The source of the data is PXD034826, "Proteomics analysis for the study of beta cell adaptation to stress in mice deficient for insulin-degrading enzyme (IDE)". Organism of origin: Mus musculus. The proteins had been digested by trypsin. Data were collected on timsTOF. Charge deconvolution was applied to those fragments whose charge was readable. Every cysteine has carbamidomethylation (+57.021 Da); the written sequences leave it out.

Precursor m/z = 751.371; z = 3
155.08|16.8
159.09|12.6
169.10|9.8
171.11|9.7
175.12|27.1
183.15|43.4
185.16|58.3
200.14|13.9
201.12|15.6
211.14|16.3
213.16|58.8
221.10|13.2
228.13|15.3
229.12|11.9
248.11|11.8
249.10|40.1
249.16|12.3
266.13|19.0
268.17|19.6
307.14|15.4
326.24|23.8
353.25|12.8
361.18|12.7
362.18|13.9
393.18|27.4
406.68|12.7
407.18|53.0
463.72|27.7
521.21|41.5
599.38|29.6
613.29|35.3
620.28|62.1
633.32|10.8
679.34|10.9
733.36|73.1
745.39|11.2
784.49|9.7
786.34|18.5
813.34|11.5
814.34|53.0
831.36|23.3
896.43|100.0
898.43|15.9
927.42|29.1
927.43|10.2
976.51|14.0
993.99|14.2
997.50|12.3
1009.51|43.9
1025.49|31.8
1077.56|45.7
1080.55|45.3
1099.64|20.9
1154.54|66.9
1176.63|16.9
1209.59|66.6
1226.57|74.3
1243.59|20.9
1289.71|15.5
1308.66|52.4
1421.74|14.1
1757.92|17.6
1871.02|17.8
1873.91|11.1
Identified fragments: none
Suggested sequence: unknown
Precursor neutral mass: 2251.091 Da